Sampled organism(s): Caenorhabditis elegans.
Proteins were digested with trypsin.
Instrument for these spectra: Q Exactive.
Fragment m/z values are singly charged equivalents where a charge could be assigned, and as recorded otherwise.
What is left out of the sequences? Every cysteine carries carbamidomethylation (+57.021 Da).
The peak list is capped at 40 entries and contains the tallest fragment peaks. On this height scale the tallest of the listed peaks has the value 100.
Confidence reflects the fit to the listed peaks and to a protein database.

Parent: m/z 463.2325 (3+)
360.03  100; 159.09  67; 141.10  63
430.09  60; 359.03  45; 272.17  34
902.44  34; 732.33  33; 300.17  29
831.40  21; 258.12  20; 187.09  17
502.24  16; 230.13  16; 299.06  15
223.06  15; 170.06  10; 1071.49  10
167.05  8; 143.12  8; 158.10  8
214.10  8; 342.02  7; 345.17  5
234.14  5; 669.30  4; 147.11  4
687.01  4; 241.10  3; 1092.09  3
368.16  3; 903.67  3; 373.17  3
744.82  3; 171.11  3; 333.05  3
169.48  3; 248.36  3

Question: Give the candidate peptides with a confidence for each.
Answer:
- LWWAVTEHMSK, 98%

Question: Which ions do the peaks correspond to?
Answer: 147.11 -> y1, 234.14 -> y2, 502.24 -> y4, 732.33 -> y6, 831.40 -> y7, 902.44 -> y8, 300.17 -> b2, 1071.49 -> y9-NH3, 272.17 -> a2, 368.16 -> int(TEH), 159.09 -> immonium W